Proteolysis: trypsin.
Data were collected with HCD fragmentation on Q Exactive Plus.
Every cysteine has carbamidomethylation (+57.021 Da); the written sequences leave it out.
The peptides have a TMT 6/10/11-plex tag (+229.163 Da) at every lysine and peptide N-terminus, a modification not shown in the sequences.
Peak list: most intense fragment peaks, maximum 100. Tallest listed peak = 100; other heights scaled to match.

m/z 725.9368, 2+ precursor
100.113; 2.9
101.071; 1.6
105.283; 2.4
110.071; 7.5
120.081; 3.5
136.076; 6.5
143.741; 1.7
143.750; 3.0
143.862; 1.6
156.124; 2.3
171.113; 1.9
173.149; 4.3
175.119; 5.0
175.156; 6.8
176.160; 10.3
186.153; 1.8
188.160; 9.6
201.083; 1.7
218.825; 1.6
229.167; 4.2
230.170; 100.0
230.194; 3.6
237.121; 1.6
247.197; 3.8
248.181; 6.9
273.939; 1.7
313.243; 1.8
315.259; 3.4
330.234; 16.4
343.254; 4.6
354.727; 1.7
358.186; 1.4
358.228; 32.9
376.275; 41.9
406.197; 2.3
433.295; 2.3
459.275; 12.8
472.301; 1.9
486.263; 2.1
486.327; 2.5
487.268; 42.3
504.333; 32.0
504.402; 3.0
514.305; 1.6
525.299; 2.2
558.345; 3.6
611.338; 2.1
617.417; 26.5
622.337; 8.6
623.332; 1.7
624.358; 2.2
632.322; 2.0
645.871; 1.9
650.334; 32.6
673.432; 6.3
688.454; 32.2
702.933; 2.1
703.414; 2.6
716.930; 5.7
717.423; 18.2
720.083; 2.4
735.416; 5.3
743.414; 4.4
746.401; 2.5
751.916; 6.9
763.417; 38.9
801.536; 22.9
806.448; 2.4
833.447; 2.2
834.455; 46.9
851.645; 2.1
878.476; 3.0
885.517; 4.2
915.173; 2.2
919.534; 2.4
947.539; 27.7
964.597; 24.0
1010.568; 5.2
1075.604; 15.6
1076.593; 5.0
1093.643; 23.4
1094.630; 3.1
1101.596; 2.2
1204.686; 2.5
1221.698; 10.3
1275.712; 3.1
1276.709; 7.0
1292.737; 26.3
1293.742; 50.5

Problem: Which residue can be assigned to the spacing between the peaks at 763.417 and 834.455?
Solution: The residue mass of alanine (A) is 71.037, which matches the gap of 71.038.

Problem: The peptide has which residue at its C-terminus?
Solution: K = lysine.

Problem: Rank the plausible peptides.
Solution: {"QEYLALQK": "99%"}

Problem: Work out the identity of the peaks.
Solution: 376.275 = y1 | 504.333 = y2 | 617.417 = y3 | 688.454 = y4 | 801.536 = y5 | 964.597 = y6 | 1093.643 = y7 | 358.228 = b1 | 487.268 = b2 | 650.334 = b3 | 763.417 = b4 | 834.455 = b5 | 947.539 = b6 | 1075.604 = b7 | 486.327 = y2-H2O | 632.322 = b3-H2O | 330.234 = a1 | 459.275 = a2 | 622.337 = a3 | 716.930 = prec-H2O 2+ | 717.423 = prec-NH3 2+ | 406.197 = internal EYL | 101.071 = imm(Q) | 136.076 = imm(Y) | 230.170 = whole tag

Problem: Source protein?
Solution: La-related protein 7 (LARP7, A0A8V0XBH7), residues 453 to 460.

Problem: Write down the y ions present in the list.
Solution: y1, y2, y3, y4, y5, y6 and y7.

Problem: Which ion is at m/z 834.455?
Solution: Identity of m/z 834.455: b5 - the first 5 residues (QEYLA), charge 1+.

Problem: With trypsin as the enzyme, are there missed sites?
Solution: No.